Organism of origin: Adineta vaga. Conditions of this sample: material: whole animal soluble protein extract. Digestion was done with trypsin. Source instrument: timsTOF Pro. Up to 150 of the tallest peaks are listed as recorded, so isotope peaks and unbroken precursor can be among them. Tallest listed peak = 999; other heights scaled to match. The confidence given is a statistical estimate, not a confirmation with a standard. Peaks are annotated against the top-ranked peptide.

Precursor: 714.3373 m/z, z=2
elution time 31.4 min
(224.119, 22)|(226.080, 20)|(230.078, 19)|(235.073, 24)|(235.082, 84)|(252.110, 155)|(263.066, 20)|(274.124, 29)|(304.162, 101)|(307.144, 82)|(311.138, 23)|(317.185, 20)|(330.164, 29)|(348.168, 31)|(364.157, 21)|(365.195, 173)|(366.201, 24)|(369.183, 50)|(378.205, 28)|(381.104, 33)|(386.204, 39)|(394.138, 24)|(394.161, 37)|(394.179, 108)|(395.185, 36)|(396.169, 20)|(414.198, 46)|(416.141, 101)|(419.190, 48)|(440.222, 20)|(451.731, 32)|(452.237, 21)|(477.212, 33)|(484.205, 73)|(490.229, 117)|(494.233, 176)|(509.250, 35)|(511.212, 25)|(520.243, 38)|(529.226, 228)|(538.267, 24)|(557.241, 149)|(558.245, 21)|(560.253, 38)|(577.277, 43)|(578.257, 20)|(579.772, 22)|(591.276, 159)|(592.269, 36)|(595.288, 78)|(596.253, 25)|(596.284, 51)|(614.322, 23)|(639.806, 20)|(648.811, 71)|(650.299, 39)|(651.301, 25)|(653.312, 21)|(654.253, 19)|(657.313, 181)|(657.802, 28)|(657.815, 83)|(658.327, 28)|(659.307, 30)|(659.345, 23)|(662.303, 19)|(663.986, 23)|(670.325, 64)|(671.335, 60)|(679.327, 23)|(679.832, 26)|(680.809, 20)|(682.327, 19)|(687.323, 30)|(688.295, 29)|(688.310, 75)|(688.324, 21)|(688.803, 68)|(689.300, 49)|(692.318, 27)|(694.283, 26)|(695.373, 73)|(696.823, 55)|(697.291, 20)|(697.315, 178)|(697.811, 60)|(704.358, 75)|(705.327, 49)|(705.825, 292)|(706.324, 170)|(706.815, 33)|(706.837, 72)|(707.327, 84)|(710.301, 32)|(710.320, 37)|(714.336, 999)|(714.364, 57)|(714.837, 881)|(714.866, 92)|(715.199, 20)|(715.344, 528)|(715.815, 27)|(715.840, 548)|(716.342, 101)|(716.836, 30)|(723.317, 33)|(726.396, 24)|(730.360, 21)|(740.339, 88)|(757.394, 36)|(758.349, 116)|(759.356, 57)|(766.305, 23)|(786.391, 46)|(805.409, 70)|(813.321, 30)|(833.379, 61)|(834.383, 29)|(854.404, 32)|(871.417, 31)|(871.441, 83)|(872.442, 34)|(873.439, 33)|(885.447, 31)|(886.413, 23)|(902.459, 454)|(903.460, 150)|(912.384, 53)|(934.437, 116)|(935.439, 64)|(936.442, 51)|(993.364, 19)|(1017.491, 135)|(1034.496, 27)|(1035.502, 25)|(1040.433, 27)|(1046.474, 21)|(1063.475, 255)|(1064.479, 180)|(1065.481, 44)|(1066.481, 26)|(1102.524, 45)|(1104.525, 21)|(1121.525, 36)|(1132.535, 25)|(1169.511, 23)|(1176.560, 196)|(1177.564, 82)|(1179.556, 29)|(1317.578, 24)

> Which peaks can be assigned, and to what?
y2 +C[Carbamidomethyl]K: 307.144
y3 +S: 394.179
y4 +Y: 557.241
y5 +L: 670.325
y6 +Y: 833.379
y7 +T: 934.437
y8 +E: 1063.475
y9 +L: 1176.560
y10++ +H: 657.313
b2 +NH: 252.110
b3 +L: 365.195
b4 +E: 494.233
b5 +T: 595.288
b6 +Y: 758.349
b7 +L: 871.441
b8 +Y: 1034.496
b9 +S: 1121.525
y9-H2O++: 579.772
y10-NH3++: 648.811
b2-NH3: 235.082
b3-NH3: 348.168
b4-NH3: 477.212
b5-H2O: 577.277
b5-NH3: 578.257
b6-H2O: 740.339
b7-NH3: 854.404
b8-NH3: 1017.491
b9-NH3: 1104.525
a2: 224.119
precursor-H2O++: 705.327
precursor-NH3++: 705.825
precursor++: 714.336
internal-TYL: 378.205
internal-ETY: 394.161
internal-YLY: 440.222
b3 isotope: 366.201
y3 isotope: 395.185
y4 isotope: 558.245
y10++ isotope: 657.815
precursor-NH3++ isotope: 706.324
precursor++ isotope: 714.837
precursor++ 2nd isotope: 715.344
precursor++ 3rd isotope: 715.840
b6 isotope: 759.356
y6 isotope: 834.383
b7 isotope: 872.442
b7 2nd isotope: 873.439
y7 isotope: 935.439
y7 2nd isotope: 936.442
b8 isotope: 1035.502
y8 isotope: 1064.479
y8 2nd isotope: 1065.481
y8 3rd isotope: 1066.481
y9 isotope: 1177.564

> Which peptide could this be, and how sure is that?
NHLETYLYSC[Carbamidomethyl]K
Chance of being right: 0.99

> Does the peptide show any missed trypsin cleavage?
None present.

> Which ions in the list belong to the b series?
b2, b3, b4, b5, b6, b7, b8 and b9.

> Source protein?
Uncharacterized protein (EDS130_LOCUS15400, A0A814HKE9, Adineta ricciae), residues 552 to 562 (not unique: other genes encoding it, 4).

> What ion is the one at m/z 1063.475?
m/z: 1063.475 | Ion: y8 | Description: the last 8 residues (ETYLYSCK), charge 1+